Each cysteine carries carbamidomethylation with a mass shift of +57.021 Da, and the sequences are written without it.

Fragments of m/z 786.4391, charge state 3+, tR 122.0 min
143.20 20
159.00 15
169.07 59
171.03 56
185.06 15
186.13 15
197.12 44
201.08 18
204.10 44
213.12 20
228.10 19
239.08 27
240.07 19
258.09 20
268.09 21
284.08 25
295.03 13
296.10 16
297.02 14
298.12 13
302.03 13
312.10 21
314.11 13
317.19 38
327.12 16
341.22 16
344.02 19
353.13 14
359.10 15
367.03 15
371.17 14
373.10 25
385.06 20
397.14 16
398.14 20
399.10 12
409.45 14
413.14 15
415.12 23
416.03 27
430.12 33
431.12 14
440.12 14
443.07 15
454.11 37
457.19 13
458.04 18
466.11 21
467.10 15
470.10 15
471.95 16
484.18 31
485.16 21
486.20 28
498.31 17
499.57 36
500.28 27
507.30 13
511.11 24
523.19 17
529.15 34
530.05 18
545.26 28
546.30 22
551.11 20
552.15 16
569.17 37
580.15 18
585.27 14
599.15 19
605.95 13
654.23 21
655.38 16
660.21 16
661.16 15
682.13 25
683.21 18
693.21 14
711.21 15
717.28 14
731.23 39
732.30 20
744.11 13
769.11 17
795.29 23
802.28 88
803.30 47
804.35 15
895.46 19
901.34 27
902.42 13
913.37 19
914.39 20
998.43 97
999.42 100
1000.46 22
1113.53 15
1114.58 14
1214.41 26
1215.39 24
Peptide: VASSALSTLTVLTDPVAADDLLGK
Est. probability: 99%
Molecular formula: C103H177N25O37
Calculated monoisotopic mass: 2356.2737 Da
Bond coverage: 16 of 23
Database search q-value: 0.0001
Fragment matches: 204.10 is y2, 317.19 is y3, 430.12 is y4, 545.26 is y5, 660.21 is y6, 731.23 is y7, 802.28 is y8, 901.34 is y9, 998.43 is y10, 499.57 is y10 2+, 1113.53 is y11, 1214.41 is y12, 171.03 is b2, 258.09 is b3, 416.03 is b5, 529.15 is b6, 717.28 is b8, 413.14 is y4-NH3, 511.11 is b6-H2O, 913.37 is b10-H2O, 732.30 is y7 iso1, 803.30 is y8 iso1, 902.42 is y9 iso1, 1215.39 is y12 iso1

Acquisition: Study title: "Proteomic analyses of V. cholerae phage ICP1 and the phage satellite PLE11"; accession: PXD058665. Species in the dataset: Vibrio cholerae O1 biovar El Tor str. N16961 and Vibrio phage ICP1_2006_E. Sample details: strain: ICP1_2006_Dha_E deltaCRISPR deltacas2-3; material: purified ICP1 virions; genotype: PLE-negative host; treatment: infection with ICP1_2006_Dha_E deltaCRISPR deltacas2-3 at MOI 2.5. The enzyme used for digestion was trypsin. Fragment spectra were generated by HCD and measured on Orbitrap Fusion Lumos. Low-resolution MS/MS; allow 0.5 m/z on fragment masses.